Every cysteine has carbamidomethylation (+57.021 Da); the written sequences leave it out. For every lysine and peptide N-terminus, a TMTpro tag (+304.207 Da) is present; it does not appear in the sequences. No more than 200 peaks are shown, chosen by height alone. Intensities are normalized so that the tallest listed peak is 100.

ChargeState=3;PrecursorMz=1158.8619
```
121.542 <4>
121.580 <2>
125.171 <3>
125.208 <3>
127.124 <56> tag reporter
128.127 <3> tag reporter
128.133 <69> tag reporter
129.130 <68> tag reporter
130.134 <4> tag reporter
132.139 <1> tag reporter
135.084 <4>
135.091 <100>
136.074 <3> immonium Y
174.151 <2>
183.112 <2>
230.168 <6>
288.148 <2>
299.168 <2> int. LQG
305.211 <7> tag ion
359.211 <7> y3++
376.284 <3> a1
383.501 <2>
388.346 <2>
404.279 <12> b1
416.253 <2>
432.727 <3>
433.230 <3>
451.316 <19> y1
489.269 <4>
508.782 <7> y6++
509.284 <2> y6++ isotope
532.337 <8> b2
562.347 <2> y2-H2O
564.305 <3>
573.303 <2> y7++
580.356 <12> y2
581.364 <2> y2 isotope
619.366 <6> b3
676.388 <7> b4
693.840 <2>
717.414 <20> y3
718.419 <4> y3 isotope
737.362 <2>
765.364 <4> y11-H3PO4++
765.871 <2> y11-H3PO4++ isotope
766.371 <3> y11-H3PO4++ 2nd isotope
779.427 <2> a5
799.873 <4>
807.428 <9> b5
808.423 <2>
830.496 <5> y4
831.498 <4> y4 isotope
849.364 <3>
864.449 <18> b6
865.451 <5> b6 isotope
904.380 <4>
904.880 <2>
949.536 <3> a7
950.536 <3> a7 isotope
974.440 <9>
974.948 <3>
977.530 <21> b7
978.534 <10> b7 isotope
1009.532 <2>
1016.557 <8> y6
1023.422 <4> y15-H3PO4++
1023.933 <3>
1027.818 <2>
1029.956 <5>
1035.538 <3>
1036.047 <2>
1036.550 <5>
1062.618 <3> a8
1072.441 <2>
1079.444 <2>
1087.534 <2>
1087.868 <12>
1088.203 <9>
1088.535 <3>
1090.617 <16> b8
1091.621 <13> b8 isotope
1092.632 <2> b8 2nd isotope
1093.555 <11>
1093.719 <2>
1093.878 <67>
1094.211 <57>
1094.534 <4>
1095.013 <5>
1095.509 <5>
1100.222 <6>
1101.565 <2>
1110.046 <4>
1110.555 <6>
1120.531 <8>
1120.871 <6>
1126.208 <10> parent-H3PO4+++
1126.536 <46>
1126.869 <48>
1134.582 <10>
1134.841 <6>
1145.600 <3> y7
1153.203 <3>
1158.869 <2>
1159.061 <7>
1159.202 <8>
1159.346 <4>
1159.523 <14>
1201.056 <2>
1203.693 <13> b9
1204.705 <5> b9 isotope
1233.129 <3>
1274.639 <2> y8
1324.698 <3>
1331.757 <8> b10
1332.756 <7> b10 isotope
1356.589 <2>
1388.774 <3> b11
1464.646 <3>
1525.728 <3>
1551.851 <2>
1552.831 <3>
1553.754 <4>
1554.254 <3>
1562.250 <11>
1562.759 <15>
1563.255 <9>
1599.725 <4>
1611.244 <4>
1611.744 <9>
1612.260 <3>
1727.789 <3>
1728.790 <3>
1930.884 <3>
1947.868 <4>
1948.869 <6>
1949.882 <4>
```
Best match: VQSGMGLILQGYES[+79.9663]GS[+79.9663]EEEGEIHEK 80% / VQSGMGLILQGY[+79.9663]ESGS[+79.9663]EEEGEIHEK 15%
The doubt is over which residue is modified.
Neutral mass: 3473.564 Da

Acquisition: Organisms in this study: Homo sapiens and Bos taurus. Sample conditions: strain: Expi293; material: cell line tryptic peptides; treatment: pooled quench conditions; extract: phosphopeptide enriched (Zr IMAC); pooled channels: Tris, hydroxylamine, methylamine quench. The digesting enzyme was trypsin. Instrument and fragmentation method: Orbitrap Ascend, HCD.